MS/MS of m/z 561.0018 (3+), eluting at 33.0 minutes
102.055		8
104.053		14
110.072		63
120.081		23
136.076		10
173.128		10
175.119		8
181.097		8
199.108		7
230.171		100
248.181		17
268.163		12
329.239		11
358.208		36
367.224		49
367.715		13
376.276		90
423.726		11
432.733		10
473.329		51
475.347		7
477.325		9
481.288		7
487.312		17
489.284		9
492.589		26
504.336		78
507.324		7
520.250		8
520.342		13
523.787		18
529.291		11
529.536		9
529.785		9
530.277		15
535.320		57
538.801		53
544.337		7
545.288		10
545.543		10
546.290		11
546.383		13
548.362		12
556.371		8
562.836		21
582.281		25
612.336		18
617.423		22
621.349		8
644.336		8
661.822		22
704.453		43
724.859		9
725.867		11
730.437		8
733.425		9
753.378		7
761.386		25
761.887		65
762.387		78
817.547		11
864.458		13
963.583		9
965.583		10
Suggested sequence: [TMT6plex]-HPAPTMLSIQK[TMT6plex], very high
PTMs: a TMT 6/10/11-plex tag on the N-terminus and a TMT 6/10/11-plex tag on K11
Elemental formula: C70[13C]8H131N17[15N]2O19S
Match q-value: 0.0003
Source protein: Transcription elongation regulator 1 (Tcerg1, A0ABK0LU61)
Location: 600-610
Residues the ladder does not order: P2-A3, P4-T5
Peak annotations:
230.17: cleaved tag
376.28: y1
504.34: y2
110.07: imm H
535.32: b3
367.22: b1
704.45: y4
358.21: b5-H2O²⁺
617.42: y3
523.79: b8-H2O²⁺
487.31: y2-NH3
104.05: imm M
864.46: b6
268.16: b3²⁺
817.55: y5
423.73: b6-H2O²⁺
432.73: b6²⁺
489.28: b7²⁺
733.43: b5
181.10: PT-H2O internal
199.11: PT internal
507.32: a3

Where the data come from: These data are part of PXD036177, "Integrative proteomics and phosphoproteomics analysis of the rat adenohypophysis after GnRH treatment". The sample material stems from Rattus norvegicus. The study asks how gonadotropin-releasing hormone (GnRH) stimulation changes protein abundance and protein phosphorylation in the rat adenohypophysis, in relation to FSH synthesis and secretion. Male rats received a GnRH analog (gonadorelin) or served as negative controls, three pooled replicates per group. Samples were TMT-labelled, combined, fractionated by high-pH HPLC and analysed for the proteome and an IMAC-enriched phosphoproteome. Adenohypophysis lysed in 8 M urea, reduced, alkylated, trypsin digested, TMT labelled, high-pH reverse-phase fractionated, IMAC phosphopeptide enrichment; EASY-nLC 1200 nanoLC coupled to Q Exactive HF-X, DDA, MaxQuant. Recorded for this sample: material: adenohypophysis; multiplexed conditions: negative control and GnRH (gonadorelin) treated. Cleaved with trypsin. Fragmentation: HCD.